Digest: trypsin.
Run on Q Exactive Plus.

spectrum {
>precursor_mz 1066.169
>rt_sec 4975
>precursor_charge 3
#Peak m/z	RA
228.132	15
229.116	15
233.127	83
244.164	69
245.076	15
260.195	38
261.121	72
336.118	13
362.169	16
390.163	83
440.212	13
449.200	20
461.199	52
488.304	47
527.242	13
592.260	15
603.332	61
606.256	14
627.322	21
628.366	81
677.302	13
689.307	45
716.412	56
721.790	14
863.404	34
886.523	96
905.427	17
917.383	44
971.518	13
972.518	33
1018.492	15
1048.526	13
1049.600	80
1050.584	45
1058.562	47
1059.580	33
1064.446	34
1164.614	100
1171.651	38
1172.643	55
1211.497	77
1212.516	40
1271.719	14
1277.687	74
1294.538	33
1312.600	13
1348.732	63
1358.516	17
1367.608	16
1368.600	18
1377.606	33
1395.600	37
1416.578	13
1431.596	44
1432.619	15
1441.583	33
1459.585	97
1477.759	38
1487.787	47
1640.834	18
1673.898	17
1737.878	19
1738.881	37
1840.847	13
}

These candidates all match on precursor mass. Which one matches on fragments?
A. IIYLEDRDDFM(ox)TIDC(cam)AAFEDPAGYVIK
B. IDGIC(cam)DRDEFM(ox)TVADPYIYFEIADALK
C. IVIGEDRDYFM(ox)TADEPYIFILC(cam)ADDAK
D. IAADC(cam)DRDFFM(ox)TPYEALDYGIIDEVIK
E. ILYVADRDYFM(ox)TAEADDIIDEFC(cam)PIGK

Final answer: D, IAADC(cam)DRDFFM(ox)TPYEALDYGIIDEVIK. Matched fragment ions of the b and y series: 1 for A, 2 for B, 1 for C, 17 for D and 0 for E.

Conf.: very high
Marked peaks: 1164.614 (y10) | 1459.585 (b12) | 886.523 (y8) | 390.163 (int PYE) | 233.127 (int PY-28) | 1049.600 (y9) | 1211.497 (b10) | 1277.687 (y11) | 261.121 (int PY) | 1348.732 (y12) | 603.332 (y5) | 716.412 (y6) | 461.199 (int PYEA) | 488.304 (y4) | 689.307 (int PYEALD) | 1431.596 (a12) | 917.383 (b8) | 1477.759 (y13) | 260.195 (y2) | 1395.600 (b12-64) | 1738.881 (y15 13C) | 1064.446 (b9) | 1294.538 (b11-64) | 1441.583 (b12-18) | 449.200 (int LDYG) | 1737.878 (y15) | 1640.834 (y14) | 1358.516 (b11) | 362.169 (int TPY) | 245.076 (int DE) | 229.116 (int LD) | 721.790 (b12-17^2+) | 606.256 (b10^2+) | 336.118 (int DYG)